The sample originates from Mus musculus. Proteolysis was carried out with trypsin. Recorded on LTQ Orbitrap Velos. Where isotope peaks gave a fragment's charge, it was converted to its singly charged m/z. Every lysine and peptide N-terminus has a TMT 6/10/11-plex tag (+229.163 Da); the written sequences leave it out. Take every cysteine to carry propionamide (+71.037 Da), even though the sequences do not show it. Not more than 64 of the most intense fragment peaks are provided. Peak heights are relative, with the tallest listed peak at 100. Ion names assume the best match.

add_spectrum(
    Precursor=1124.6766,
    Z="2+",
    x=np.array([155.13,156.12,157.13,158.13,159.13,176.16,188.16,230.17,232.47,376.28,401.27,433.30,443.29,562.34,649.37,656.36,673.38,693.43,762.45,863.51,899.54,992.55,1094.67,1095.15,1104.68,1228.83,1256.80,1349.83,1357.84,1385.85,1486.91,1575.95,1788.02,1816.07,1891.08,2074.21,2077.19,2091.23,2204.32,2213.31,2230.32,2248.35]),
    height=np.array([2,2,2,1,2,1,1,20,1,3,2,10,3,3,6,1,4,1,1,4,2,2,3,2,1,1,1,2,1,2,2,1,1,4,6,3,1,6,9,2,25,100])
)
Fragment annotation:
mz,ion
376.28,y1 +K
433.30,y2 +G
562.34,y3 +E
649.37,y4 +S
762.45,y5 +I
863.51,y6 +T
992.55,y7 +E
1349.83,y8 +K
1575.95,y10 +LL
443.29,b2 +GR
673.38,b4 +TE
899.54,b6 +LL
1256.80,b7 +K
1385.85,b8 +E
693.43,b8 2+
1486.91,b9 +T
1816.07,b12 +ISE
1788.02,y12-H2O
656.36,b4-NH3
2248.35,precursor
230.17,cleaved tag
Top hit: GRTELLKETISEGK
Confidence: almost certain
Molecular formula: C90[13C]12H177N22[15N]3O30
Calculated mass: 2247.3407 Da
Mass error: -0.9 ppm
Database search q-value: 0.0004
From protein: Myelin-oligodendrocyte glycoprotein (Mog, Q61885)
Protein positions: 95-108
Precursor neutral mass: 2247.339 Da